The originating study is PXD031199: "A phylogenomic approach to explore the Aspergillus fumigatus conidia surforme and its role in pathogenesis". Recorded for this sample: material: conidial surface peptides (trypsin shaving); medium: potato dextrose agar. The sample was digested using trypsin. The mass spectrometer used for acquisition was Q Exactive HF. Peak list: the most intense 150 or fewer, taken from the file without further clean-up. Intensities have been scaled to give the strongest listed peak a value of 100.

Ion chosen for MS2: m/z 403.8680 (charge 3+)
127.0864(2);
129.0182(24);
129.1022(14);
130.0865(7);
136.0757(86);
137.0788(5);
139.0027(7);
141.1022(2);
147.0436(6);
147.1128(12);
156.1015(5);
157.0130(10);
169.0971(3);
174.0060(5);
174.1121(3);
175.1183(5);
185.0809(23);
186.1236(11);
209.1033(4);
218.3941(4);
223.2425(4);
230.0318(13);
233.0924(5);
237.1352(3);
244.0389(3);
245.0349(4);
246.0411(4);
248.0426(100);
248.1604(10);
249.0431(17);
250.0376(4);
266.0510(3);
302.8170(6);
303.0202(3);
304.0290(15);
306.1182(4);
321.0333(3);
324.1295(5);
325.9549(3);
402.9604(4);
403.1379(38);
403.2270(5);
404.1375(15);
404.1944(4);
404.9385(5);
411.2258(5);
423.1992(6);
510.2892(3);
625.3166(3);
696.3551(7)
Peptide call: YNVHADVYTK (99%)
Mods: none | Elemental formula: C55H80N14O17 | Calculated monoisotopic mass: 1208.5826 Da | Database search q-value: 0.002 | Stretches of unproven order: Y1-H4
Fragment matches:
147.1128 y1
248.1604 y2
411.2258 y3
510.2892 y4
625.3166 y5
696.3551 y6
129.1022 y1-H2O
130.0865 y1-NH3
324.1295 int HAD
423.1992 int VHAD
136.0757 imm Y
137.0788 imm Y iso1